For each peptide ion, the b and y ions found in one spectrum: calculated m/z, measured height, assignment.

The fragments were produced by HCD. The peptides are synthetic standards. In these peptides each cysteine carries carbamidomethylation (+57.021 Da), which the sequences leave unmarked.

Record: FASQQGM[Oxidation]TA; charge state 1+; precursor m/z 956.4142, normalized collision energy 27
219.1128 [0.18] [b2]
306.1448 [0.06] [b3]
338.1380 [0.11] [y3]
395.1595 [0.10] [y4]
434.2034 [0.29] [b4]
523.2181 [0.96] [y5]
562.2620 [1.00] [b5]
619.2834 [0.33] [b6]
651.2767 [0.35] [y6]
738.3087 [0.77] [y7]
766.3188 [0.48] [b7]
809.3458 [0.08] [y8]
867.3665 [0.35] [b8]

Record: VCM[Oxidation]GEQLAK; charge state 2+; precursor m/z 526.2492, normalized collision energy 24
147.1128 [0.08] [y1]
218.1499 [0.10] [y2]
260.1064 [0.46] [b2]
331.2340 [0.04] [y3]
396.6996 [0.02] [y7++]
407.1418 [0.06] [b3]
459.2926 [0.05] [y4]
464.1632 [0.01] [b4]
476.7150 [1.00] [y8++]
588.3351 [0.02] [y5]
593.2058 [0.02] [b5]
645.3566 [0.31] [y6]
721.2643 [0.03] [b6]
792.3920 [0.72] [y7]
834.3484 [0.04] [b7]
905.3856 [0.05] [b8]
952.4227 [0.11] [y8]

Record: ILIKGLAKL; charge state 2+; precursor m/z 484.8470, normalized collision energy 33
132.1019 [0.14] [y1]
227.1754 [0.97] [b2]
260.1969 [0.26] [y2]
315.2209 [0.12] [y6++]
331.2340 [0.13] [y3]
340.2595 [0.07] [b3]
371.7629 [0.23] [y7++]
419.2997 [0.05] [b8++]
428.3049 [0.57] [y8++]
444.3181 [0.04] [y4]
468.3544 [0.01] [b4]
501.3395 [0.48] [y5]
525.3759 [0.16] [b5]
629.4344 [0.80] [y6]
638.4600 [0.14] [b6]
709.4971 [0.25] [b7]
742.5186 [1.00] [y7]
837.5920 [0.05] [b8]
855.6026 [0.41] [y8]

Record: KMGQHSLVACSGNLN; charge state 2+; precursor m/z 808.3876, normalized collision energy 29
133.0608 [0.10] [y1]
246.1448 [0.19] [y2]
417.2092 [0.04] [y4]
441.2367 [0.05] [b8++]
476.7553 [0.09] [b9++]
504.2412 [0.11] [y5]
556.7706 [0.14] [b10++]
582.2817 [0.18] [b5]
600.2866 [0.09] [b11++]
628.7974 [0.15] [b12++]
664.2719 [0.06] [y6]
669.3137 [0.10] [b6]
685.8188 [1.00] [b13++]
735.3090 [0.09] [y7]
742.3608 [0.67] [b14++]
782.3978 [0.24] [b7]
881.4662 [0.55] [b8]
952.5033 [0.38] [b9]
1112.5339 [0.17] [b10]
1171.5525 [0.05] [y11]
1199.5659 [0.10] [b11]
1256.5874 [0.09] [b12]
1370.6304 [0.13] [b13]